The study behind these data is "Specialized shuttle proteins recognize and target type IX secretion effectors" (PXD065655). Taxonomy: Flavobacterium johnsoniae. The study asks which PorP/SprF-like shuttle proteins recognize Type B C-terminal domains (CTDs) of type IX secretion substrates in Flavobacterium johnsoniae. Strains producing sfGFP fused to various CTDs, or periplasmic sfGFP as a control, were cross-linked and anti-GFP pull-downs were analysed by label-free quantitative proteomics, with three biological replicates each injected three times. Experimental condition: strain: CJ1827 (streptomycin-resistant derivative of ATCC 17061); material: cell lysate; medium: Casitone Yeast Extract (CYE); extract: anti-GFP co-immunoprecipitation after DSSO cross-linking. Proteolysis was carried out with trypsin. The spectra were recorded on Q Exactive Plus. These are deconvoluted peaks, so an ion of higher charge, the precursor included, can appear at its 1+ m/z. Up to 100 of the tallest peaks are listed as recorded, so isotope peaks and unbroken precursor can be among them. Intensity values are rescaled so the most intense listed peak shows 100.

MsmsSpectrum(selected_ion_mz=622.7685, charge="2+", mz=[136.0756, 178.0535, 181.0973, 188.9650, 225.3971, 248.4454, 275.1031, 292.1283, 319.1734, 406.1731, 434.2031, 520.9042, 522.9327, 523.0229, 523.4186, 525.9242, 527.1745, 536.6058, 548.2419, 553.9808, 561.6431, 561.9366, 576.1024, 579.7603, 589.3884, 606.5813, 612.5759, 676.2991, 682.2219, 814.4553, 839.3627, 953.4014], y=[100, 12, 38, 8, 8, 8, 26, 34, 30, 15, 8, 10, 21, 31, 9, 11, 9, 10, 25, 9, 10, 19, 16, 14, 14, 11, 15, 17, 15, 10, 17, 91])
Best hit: YQNYQND[+57.0215]SR
Confidence: very low
Competing matches: none
Fragment assignments:
| m/z | ion |
|---|---|
| 136.08 | imm. Y |
| 275.10 | b2-NH3 |
| 292.13 | b2 |
| 406.17 | b3 |
| 434.20 | y3 |
| 548.24 | y4 |
| 676.30 | y5 |
| 839.36 | y6 |
| 953.40 | y7 |